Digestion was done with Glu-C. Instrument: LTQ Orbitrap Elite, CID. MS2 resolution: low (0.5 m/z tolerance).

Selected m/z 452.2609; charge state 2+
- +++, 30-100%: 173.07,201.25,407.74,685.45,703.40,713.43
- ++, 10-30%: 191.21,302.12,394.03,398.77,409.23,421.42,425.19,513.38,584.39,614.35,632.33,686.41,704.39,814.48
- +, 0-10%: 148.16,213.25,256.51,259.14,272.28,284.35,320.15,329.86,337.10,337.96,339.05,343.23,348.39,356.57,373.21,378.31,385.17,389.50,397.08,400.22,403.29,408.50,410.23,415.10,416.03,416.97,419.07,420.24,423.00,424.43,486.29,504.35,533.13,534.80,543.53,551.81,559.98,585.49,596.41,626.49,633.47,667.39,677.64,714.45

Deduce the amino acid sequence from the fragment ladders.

Charge 2+ and m/z 452.2609 put the neutral mass of the precursor at 902.507 Da.

Reading from the C-terminal end, the y series starts at water plus a proton (19.018):
y2 191.21: +172.19 = a gap that fits A + T, or D + G (order open)
y3 320.15: +128.94 = E
y5 504.35: +184.20 = a gap that fits A + L/I, or P + S (order open)
y6 632.33: +127.98 = K/Q
y7 703.40: +71.07 = A
Step from the last y ion to MH+: 200.11 = a gap that fits A + E, or L/I + S, or T + V (order open)

b series, read from the N-terminus, beginning at a proton (1.007):
b2 201.25: +200.24 = a gap that fits A + E, or L/I + S, or T + V (order open)
b3 272.28: +71.03 = A
b4 400.22: +127.94 = K/Q
b5 513.38: +113.16 = L/I
b6 584.39: +71.01 = A
b7 713.43: +129.04 = E
b8 814.48: +101.05 = T
Last b -> MH+ - H2O (whole peptide): 71.02 = A

These singly charged ions give only part of the sequence: {200.24}A(K/Q)LAETA. L = Leu or Ile.

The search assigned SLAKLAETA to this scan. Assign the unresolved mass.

SL accounts for the 200.24 gap (calc. 200.116).
Calculated mass 902.507 Da; observed 902.507 Da.

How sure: 0.99
Peak identities: 173.07 a2+ | 191.21 y2+ | 201.25 b2+ | 272.28 b3+ | 302.12 y3-H2O+ | 320.15 y3+ | 373.21 y4-H2O+ | 400.22 b4+ | 407.74 b8++ | 409.23 y8++ | 486.29 y5-H2O+ | 504.35 y5+ | 513.38 b5+ | 584.39 b6+ | 585.49 b6+ isotope | 614.35 y6-H2O+ | 632.33 y6+ | 633.47 y6+ isotope | 685.45 a7+ or y7-H2O+ | 703.40 y7+ | 704.39 y7+ isotope | 713.43 b7+ | 714.45 b7+ isotope | 814.48 b8+